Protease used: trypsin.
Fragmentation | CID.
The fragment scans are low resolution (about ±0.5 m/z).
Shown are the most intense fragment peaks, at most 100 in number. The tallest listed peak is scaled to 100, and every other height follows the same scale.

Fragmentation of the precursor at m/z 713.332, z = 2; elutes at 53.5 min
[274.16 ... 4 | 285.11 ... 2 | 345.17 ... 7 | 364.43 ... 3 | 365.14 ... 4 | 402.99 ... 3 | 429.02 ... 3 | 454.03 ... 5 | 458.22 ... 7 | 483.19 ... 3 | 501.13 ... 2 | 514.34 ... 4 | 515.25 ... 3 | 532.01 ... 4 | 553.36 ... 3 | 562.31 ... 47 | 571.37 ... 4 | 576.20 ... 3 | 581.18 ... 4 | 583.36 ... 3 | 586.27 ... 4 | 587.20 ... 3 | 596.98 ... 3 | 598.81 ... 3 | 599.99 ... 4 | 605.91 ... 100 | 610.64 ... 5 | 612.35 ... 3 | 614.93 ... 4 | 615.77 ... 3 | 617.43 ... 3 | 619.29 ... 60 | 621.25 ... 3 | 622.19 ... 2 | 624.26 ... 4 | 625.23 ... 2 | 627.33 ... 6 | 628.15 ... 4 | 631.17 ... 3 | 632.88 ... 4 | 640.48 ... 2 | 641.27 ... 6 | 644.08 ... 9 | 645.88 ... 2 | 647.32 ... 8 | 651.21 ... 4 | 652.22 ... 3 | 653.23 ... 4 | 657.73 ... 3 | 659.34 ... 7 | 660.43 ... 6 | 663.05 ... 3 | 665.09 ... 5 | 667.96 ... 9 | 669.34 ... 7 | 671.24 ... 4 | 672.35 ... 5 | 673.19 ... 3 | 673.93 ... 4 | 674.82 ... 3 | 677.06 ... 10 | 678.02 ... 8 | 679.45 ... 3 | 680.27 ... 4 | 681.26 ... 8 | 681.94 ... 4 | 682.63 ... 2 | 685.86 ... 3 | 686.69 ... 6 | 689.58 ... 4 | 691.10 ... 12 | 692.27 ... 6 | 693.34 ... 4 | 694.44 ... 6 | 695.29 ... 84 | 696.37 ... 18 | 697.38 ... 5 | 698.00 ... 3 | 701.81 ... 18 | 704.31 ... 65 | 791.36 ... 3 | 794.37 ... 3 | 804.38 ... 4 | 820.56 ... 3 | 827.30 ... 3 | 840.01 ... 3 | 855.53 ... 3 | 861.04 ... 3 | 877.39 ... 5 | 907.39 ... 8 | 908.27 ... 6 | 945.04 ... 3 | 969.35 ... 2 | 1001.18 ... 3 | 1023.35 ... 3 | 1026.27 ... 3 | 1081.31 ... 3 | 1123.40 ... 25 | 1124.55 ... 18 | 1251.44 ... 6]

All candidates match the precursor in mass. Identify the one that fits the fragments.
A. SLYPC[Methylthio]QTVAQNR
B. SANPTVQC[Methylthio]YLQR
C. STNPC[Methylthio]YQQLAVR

C = STNPC[Methylthio]YQQLAVR.

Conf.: 99%
Assignments: 274.16 (y2), 285.11 (b3-H2O), 345.17 (y3), 458.22 (y4), 532.01 (b5-NH3), 562.31 (y9++), 586.27 (y5), 619.29 (y10++), 695.29 (b6-NH3), 696.37 (b6-NH3 isotope), 704.31 (precursor-H2O++), 877.39 (y7), 1081.31 (b9), 1123.40 (y9), 1124.55 (y9 isotope), 1251.44 (b11)